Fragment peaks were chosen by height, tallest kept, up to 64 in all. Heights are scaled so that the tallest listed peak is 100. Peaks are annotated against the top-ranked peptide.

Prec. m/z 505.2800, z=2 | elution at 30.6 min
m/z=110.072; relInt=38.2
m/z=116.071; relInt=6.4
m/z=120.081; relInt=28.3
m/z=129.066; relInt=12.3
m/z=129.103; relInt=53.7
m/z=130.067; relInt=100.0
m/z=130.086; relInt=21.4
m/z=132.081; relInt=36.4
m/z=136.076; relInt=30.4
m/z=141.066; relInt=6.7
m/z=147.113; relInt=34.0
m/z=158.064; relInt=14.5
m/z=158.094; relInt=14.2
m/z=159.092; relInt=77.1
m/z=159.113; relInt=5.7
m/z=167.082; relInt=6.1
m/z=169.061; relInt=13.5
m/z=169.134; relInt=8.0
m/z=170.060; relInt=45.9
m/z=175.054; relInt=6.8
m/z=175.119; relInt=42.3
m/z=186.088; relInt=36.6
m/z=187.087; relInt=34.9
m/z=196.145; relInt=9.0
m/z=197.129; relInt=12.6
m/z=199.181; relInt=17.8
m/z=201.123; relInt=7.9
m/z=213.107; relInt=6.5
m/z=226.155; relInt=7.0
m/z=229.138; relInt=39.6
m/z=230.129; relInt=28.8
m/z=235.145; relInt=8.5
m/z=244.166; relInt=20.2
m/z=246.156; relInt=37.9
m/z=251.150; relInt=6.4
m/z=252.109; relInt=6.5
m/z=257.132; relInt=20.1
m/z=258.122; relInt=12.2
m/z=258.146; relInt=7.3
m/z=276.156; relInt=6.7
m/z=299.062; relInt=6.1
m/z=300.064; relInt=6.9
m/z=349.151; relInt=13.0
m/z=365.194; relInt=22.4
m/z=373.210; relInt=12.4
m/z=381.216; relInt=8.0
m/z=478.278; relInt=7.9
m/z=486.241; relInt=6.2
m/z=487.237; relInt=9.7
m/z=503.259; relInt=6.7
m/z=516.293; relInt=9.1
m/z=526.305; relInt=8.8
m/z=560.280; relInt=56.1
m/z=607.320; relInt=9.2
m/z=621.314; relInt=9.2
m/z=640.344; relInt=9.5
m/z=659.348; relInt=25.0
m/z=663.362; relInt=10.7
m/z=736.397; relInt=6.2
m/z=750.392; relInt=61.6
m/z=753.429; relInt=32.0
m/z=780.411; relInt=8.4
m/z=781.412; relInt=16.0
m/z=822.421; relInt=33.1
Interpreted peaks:
110.072 immonium H
129.103 y_1-H2O
130.067 a_1
130.086 y_1-NH3
147.113 y_1
158.064 b_1
229.138 a_2
257.132 b_2
258.146 y_2-H2O
276.156 y_2
365.194 internal INH
478.278 internal INHL
526.305 y_4
621.314 b_5
640.344 y_5
736.397 y_6-NH3
753.429 y_6
Candidates:
* [Delta:H(2)C(2)]-MVINHLEK | 85%
Theoretical neutral mass: 1008.5426 Da
Explained intensity: 33%
Bonds covered: 7 of 7
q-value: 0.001
Protein: T-complex protein 1 subunit theta (CCT8, P50990)
Location: 55-62
Species: Homo sapiens
Neutral mass: 1008.545 Da

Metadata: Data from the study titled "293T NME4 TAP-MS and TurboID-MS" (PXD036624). The sample was taken from Homo sapiens. Recorded for this sample: strain: HEK293T; material: cells; treatment: bait: NME4. enzyme=trypsin. Peptides were fragmented with HCD and the spectra were recorded on Q Exactive HF.